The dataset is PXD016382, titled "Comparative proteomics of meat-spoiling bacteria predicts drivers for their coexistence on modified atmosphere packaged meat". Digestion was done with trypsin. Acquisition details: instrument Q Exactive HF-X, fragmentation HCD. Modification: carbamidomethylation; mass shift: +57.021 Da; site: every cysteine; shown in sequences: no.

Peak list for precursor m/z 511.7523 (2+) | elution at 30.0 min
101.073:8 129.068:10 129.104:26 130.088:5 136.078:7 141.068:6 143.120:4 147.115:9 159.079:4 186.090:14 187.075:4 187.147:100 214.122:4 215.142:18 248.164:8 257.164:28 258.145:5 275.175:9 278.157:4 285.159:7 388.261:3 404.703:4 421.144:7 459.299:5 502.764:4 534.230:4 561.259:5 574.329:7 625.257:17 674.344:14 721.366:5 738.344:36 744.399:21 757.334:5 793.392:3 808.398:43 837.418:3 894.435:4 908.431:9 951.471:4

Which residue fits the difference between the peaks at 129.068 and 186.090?
The residue mass of glycine (G) is 57.021, which matches the gap of 57.022.

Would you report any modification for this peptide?
Yes. Mods: oxidation on M7.

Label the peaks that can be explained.
y1 +K (147.12), y2 +T (248.16), y5 +DM[Oxidation]D (625.26), y6 +L (738.34), y7 +V (837.42), y8 +G (894.44), y9 +G (951.47), b2 +AG (129.07), b3 +G (186.09), b4 +V (285.16), y1-H2O (129.10), y1-NH3 (130.09), y5-CH4SO (561.26), y6-CH4SO (674.34), b8-H2O (757.33), a2 (101.07), a4 (257.16), internal GGV (214.12)

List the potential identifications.
1. AGGVLDM[Oxidation]DTK	0.99
Apparently also in the isolation window: TLSM[Oxidation]DAIQK/2 at m/z 511.77, with b2 (215.14), y2 (275.18), y3 (388.26), y4 (459.30), y5 (574.33), y6 (721.37), y7 (808.40)